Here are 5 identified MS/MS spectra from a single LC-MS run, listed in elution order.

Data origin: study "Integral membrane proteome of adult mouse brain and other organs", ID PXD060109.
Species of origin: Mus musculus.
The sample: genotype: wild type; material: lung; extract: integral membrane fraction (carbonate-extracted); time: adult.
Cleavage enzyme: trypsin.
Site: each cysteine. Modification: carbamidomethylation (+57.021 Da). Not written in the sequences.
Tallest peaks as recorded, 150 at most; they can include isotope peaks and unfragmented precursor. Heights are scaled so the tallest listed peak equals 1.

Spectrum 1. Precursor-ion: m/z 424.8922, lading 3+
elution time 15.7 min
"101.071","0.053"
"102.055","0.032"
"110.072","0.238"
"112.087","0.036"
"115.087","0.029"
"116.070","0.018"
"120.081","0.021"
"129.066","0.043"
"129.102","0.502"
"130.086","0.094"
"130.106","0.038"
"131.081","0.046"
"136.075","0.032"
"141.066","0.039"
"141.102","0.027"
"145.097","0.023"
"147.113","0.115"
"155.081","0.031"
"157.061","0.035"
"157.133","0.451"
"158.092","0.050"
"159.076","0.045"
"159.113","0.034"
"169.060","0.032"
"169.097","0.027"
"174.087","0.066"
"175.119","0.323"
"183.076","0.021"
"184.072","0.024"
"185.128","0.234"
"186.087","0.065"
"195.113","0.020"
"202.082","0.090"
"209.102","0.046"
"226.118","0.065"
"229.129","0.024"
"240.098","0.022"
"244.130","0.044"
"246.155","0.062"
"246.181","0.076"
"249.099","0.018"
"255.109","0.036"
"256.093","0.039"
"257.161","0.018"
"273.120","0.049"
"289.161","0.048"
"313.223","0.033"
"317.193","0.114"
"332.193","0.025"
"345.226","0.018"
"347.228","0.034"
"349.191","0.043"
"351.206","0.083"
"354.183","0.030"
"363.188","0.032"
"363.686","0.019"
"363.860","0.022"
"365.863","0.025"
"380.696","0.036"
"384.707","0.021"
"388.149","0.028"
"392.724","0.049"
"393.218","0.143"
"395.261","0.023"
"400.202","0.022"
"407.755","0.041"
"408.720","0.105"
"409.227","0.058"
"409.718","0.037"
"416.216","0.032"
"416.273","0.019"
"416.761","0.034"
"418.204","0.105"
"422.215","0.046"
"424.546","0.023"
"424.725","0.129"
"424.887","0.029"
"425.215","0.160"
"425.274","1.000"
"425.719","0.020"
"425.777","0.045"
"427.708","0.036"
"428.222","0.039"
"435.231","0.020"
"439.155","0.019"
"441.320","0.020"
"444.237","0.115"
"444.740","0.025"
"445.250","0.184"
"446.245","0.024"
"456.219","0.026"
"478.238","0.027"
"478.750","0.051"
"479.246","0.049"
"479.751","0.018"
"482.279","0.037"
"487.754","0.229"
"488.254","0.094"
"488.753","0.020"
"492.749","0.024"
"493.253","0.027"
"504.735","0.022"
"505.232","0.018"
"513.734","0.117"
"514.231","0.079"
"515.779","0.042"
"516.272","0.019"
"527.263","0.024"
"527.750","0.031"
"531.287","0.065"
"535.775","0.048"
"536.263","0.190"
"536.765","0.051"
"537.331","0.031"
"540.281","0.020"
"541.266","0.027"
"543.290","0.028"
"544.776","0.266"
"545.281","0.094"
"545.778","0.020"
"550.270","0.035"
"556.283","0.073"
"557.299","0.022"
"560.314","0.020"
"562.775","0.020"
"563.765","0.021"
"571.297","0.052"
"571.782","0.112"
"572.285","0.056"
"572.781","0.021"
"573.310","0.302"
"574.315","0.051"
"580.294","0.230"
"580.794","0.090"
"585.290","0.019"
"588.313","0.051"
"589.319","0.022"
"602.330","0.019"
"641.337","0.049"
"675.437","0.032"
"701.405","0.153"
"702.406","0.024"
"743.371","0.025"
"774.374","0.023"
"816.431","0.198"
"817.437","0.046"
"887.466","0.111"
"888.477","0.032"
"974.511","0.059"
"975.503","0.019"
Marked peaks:
ion	m/z
y1	175.119
y2	246.155
y3	317.193
y4	445.250
y5	573.310
y6	701.405
y6++	351.206
y7	816.431
y7++	408.720
y8	887.466
y8++	444.237
y9++	487.754
y10++	544.776
y11++	580.294
b2	185.128
y1-NH3	158.092
y2-NH3	229.129
y4-NH3	428.222
y5-NH3	556.283
y7-NH3++	400.202
y8-H2O++	435.231
y10-H2O++	535.775
y10-NH3++	536.263
y11-NH3++	571.782
b11-NH3++	541.266
a2	157.133
internal-SA-CO	131.081
internal-SA-H2O	141.066
internal-SA	159.076
internal-NS-CO	174.087
internal-NS-H2O	184.072
internal-AN	186.087
internal-NS	202.082
internal-DK	244.130
internal-ANS-H2O	255.109
internal-KQ	257.161
internal-ANS	273.120
internal-NSAD	388.149
Q immonium	101.071
R-NH3 immonium	112.087
y8++ isotope	444.740
y9++ isotope	488.254
y9++ 2nd isotope	488.753
y10-NH3++ isotope	536.765
y10++ isotope	545.281
y10++ 2nd isotope	545.778
y11-NH3++ isotope	572.285
y11-NH3++ 2nd isotope	572.781
y5 isotope	574.315
y11++ isotope	580.794
y6 isotope	702.406
y7 isotope	817.437
Leading candidate: LANSADKQQAAR [0.99]
Calculated monoisotopic mass: 1271.6582 Da | Matched intensity: 48% | Taxon: Mus musculus | Residues the ladder does not order: none

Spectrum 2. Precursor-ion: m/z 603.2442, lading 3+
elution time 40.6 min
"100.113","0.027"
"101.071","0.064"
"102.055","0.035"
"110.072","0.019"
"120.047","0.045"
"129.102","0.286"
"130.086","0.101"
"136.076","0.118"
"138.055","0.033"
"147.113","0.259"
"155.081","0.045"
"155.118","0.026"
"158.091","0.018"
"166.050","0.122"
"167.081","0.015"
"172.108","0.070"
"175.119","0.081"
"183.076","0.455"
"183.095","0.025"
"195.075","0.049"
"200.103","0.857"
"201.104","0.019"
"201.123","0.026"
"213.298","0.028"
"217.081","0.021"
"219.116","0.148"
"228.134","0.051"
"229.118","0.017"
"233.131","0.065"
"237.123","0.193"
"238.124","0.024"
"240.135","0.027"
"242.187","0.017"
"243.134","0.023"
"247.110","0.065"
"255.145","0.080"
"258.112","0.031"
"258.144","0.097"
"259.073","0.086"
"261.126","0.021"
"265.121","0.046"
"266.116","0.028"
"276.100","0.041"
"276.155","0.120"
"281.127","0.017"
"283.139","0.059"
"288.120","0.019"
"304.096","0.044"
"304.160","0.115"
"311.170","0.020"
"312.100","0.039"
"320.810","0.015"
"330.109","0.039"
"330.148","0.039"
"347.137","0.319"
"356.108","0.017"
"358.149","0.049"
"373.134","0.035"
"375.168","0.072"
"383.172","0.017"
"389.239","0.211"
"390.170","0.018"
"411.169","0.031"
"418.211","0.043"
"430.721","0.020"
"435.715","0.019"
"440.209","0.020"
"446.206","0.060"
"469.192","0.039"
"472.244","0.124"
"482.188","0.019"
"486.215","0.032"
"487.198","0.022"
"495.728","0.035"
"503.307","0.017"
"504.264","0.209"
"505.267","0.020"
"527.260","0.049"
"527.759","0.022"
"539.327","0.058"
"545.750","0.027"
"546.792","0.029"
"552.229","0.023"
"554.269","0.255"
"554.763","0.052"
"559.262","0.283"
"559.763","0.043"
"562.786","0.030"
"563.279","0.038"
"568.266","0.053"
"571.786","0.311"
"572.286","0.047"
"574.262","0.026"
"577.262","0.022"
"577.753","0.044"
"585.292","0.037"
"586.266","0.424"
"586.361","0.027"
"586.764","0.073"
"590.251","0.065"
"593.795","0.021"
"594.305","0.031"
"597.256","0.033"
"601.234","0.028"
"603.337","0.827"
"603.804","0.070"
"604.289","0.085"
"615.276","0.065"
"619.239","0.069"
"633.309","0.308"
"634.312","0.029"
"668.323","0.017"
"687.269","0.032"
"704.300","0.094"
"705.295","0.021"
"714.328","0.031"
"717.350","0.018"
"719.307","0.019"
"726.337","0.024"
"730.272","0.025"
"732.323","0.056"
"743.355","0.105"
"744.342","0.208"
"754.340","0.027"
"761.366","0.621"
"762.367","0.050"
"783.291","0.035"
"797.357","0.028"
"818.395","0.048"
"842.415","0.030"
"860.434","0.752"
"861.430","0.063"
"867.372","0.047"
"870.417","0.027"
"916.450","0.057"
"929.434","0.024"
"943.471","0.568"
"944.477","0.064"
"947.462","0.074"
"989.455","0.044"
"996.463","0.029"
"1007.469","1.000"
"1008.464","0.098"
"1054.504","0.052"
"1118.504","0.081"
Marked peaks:
ion	m/z
y1	175.119
y2	304.160
y5	590.251
y6	704.300
y7	867.372
b2	265.121
b5	552.229
y1-NH3	158.091
y4-H2O++	258.112
y6-NH3	687.269
b2-H2O	247.110
a2	237.123
Q immonium	101.071
E immonium	102.055
Y immonium	136.076
a2 isotope	238.124
Leading candidate: TYTDAM[Oxidation]QNYNGNDER [0.90]
Calculated monoisotopic mass: 1806.7115 Da | Matched intensity: 8% | Taxon: Mus musculus | Residues the ladder does not order: T1-Y2, T3-A5, M6-N8, G11-D13
Another precursor seems to contribute: AQM[Oxidation]VQEDLEK [z=2] - y1 147.113, b2 200.103, y2 276.155, b3 347.137, y3 389.239, b4 446.206, y4 504.264, y5 633.309, y6 761.366, y7 860.434, y8 1007.469

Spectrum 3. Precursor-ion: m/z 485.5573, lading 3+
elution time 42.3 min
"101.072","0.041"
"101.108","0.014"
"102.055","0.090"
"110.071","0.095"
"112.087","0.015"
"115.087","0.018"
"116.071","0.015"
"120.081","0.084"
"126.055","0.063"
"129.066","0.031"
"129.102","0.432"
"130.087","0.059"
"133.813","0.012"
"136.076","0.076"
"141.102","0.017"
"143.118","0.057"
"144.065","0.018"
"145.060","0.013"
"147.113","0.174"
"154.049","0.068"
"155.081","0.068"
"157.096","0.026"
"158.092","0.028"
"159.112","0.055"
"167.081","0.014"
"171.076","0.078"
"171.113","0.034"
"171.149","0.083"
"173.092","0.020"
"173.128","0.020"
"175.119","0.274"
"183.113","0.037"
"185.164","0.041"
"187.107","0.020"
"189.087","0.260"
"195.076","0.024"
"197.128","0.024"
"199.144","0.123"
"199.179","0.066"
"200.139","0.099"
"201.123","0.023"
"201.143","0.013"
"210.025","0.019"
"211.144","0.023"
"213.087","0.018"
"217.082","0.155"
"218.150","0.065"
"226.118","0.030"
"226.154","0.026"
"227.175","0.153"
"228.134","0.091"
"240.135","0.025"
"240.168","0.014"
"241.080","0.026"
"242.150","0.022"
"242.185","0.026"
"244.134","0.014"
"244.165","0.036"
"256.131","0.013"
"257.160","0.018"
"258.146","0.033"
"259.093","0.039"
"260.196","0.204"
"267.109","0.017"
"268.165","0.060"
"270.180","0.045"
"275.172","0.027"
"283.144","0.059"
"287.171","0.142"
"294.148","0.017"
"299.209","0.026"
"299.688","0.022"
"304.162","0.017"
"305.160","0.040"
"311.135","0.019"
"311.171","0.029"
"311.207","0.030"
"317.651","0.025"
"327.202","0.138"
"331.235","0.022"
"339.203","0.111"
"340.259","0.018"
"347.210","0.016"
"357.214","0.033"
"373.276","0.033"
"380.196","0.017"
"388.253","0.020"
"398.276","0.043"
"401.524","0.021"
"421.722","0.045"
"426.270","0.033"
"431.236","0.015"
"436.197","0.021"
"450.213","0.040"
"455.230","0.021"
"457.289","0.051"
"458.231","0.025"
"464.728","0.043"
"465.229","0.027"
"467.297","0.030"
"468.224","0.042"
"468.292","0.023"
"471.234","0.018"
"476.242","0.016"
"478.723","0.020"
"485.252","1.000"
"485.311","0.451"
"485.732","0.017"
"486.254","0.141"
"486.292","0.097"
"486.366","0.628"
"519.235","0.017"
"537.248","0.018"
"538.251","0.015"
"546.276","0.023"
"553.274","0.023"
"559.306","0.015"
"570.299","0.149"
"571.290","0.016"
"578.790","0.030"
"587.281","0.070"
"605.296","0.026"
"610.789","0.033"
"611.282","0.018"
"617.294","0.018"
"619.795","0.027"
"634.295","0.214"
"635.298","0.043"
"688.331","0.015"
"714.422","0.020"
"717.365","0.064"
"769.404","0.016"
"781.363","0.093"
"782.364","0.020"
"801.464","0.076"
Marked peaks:
ion	m/z
y1	175.119
y3	436.197
y4	537.248
y5	634.295
y5++	317.651
y6	781.363
y7++	455.230
y10++	619.795
b2	217.082
y1-NH3	158.092
y4-H2O	519.235
y5-CH4SO	570.299
y6-CH4SO	717.365
y10-H2O++	610.789
y10-NH3++	611.282
a2	189.087
internal-AKF	347.210
K immonium	101.108
E immonium	102.055
R-NH3 immonium	112.087
F immonium	120.081
y5 isotope	635.298
y6 isotope	782.364
Leading candidate: SEEEAKFPTM[Oxidation]NR [0.99]
Calculated monoisotopic mass: 1453.6507 Da | Matched intensity: 19% | Taxon: Mus musculus | Residues the ladder does not order: S1-E2, E3-A5, M10-N11

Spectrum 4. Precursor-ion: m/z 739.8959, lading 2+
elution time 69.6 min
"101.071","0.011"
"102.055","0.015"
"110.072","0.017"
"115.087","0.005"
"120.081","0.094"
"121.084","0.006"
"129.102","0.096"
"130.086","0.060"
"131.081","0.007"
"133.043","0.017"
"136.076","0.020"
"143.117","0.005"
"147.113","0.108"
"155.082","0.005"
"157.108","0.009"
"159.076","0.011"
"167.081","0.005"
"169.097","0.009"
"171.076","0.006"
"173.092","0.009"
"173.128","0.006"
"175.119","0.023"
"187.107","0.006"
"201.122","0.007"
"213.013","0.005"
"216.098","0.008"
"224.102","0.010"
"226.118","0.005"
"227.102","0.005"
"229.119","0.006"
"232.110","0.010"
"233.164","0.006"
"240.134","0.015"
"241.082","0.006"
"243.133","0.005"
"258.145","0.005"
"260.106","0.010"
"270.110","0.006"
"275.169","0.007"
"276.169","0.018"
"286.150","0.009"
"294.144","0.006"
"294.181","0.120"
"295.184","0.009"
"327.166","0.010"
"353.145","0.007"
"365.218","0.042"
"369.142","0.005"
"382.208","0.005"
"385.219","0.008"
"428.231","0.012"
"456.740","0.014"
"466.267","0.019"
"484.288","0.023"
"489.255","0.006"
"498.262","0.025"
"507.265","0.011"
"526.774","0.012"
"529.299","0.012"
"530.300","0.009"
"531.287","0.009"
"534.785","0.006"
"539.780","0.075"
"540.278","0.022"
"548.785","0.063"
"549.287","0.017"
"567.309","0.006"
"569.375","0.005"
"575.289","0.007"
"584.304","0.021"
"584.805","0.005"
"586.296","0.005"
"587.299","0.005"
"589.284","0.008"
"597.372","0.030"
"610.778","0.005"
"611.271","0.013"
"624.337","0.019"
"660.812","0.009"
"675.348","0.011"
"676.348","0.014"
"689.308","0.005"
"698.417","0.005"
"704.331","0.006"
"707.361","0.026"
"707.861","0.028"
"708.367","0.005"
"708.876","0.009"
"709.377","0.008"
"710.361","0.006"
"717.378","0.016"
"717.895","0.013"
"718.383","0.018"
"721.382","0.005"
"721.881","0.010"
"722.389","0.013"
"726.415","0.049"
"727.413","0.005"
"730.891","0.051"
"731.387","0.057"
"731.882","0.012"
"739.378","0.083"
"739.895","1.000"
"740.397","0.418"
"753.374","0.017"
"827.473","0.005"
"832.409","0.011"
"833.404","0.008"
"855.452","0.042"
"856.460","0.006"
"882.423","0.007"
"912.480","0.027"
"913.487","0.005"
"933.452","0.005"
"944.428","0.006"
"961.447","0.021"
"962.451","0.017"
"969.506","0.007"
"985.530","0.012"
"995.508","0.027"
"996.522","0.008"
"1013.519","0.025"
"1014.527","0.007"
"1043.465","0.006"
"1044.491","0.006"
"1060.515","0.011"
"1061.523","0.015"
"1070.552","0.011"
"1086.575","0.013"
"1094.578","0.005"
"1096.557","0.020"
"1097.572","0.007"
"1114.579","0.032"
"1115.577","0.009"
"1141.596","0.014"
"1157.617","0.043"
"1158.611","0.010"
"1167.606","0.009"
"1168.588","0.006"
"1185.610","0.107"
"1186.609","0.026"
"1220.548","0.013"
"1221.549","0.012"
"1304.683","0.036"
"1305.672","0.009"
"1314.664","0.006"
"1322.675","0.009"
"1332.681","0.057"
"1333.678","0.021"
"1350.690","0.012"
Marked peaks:
ion	m/z
y1	147.113
y2	294.181
y3	365.218
y4	466.267
y5	567.309
y6	624.337
y7	753.374
y8	882.423
y9	995.508
y9++	498.262
y10	1094.578
y12	1322.675
b2	286.150
b3	385.219
b4	484.288
b5	597.372
b6	726.415
b7	855.452
b7++	428.231
b8	912.480
b8++	456.740
b9	1013.519
b9++	507.265
b10	1114.579
b11	1185.610
b12	1332.681
y1-H2O	129.102
y1-NH3	130.086
y2-H2O	276.169
y9-H2O++	489.255
y12-H2O	1304.683
b10-H2O	1096.557
b10-H2O++	548.785
b11-H2O	1167.606
b11-NH3	1168.588
b11-H2O++	584.304
b12-H2O	1314.664
a5	569.375
a6	698.417
a9	985.530
a10	1086.575
a11	1157.617
parent-H2O++	730.891
parent-NH3++	731.387
parent++	739.895
internal-GT-CO	131.081
internal-TA-H2O	155.082
internal-GT	159.076
internal-TA	173.092
internal-EV-CO	201.122
internal-EV	229.119
internal-LE	243.133
E immonium	102.055
F immonium	120.081
F immonium isotope	121.084
y2 isotope	295.184
b10-H2O++ isotope	549.287
b11-H2O++ isotope	584.805
b6 isotope	727.413
parent-NH3++ isotope	731.882
parent++ isotope	740.397
b7 isotope	856.460
b8 isotope	913.487
b9 isotope	1014.527
b10 isotope	1115.577
a11 isotope	1158.611
b11 isotope	1186.609
b12 isotope	1333.678
Leading candidate: REVVLEEGTTAFK [0.99]
Calculated monoisotopic mass: 1477.7777 Da | Matched intensity: 76% | Taxon: Mus musculus | Residues the ladder does not order: none

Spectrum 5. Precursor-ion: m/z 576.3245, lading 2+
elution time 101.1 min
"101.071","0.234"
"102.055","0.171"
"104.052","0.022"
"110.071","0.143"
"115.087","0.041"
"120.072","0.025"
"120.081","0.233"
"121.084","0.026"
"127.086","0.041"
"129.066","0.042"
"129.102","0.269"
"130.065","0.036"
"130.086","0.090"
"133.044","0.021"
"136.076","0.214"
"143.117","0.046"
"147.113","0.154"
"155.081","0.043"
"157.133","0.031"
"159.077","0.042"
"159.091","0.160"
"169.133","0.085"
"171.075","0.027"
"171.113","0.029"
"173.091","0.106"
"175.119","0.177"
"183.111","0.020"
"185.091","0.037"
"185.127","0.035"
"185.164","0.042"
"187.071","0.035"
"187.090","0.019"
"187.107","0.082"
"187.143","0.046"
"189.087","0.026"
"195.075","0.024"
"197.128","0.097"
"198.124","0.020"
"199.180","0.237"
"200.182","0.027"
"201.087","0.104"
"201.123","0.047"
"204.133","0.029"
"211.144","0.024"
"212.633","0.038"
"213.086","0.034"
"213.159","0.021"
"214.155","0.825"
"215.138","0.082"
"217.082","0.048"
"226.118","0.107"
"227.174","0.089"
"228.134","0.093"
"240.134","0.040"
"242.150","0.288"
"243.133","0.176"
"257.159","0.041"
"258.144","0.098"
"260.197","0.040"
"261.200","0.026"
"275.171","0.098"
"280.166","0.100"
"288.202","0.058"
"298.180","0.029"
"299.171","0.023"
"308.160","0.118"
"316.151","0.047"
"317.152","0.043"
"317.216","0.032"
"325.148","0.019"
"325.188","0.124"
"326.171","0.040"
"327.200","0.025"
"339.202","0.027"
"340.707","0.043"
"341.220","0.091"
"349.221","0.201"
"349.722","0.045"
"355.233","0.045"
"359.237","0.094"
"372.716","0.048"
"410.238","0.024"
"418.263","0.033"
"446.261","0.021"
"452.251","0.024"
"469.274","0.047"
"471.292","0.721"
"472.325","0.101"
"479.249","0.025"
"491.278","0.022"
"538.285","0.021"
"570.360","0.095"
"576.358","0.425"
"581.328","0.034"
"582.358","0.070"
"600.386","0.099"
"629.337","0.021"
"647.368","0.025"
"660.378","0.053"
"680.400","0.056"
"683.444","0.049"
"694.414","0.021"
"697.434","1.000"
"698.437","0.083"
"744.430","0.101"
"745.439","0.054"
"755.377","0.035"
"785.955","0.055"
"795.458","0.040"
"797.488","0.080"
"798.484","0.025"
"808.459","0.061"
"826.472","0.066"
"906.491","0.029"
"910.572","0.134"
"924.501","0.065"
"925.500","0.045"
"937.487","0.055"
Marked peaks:
ion	m/z
y1	175.119
y2	288.202
y3	359.237
y4	472.325
y5	600.386
y6	697.434
y6++	349.221
y7	826.472
b2	213.086
b3	326.171
y6-NH3	680.400
y6-NH3++	340.707
y7-H2O	808.459
b2-H2O	195.075
b3-H2O	308.160
a2	185.091
a3	298.180
internal-PQL	339.202
internal-PQLA	410.238
Q immonium	101.071
E immonium	102.055
y6++ isotope	349.722
y6 isotope	698.437
Leading candidate: [Gln->pyro-Glu]-QTLEPQLALR [0.99]
Calculated monoisotopic mass: 1150.6346 Da | Matched intensity: 26% | Taxon: Mus musculus | Residues the ladder does not order: Q1-T2